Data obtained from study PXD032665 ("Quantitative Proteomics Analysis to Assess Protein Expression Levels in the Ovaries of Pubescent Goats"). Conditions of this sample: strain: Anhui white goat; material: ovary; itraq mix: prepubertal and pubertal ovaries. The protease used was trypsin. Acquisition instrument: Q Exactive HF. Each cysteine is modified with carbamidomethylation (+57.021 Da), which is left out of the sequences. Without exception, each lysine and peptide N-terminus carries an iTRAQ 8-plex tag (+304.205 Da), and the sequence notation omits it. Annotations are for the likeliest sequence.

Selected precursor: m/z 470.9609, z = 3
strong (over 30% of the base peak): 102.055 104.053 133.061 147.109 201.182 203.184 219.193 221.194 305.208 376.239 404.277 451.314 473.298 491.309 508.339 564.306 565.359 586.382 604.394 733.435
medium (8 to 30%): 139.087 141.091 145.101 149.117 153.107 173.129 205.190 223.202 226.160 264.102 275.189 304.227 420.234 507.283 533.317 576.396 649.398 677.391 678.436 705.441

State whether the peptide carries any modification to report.
Nope.

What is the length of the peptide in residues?
The peptide is 8 residues long.

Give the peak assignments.
102.055,Imm-E
226.160,y1++
305.208,cleaved tag
404.277,b1
451.314,y1
473.298,b2-H2O
491.309,b2
508.339,y2
565.359,y3
576.396,a3
586.382,b3-H2O
604.394,b3
678.436,y4
705.441,a4
733.435,b4

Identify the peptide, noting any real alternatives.
VSLELGGK, very strong, 99%

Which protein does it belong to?
10-formyltetrahydrofolate dehydrogenase (ALDH1L2, A0A452FAC4), residues 691 to 698 (not unique: other genes encoding it, 13).

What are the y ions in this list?
y1, y2, y3 and y4.

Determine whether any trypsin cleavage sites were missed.
Missed sites: 0.

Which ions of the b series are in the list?
b1, b2, b3 and b4.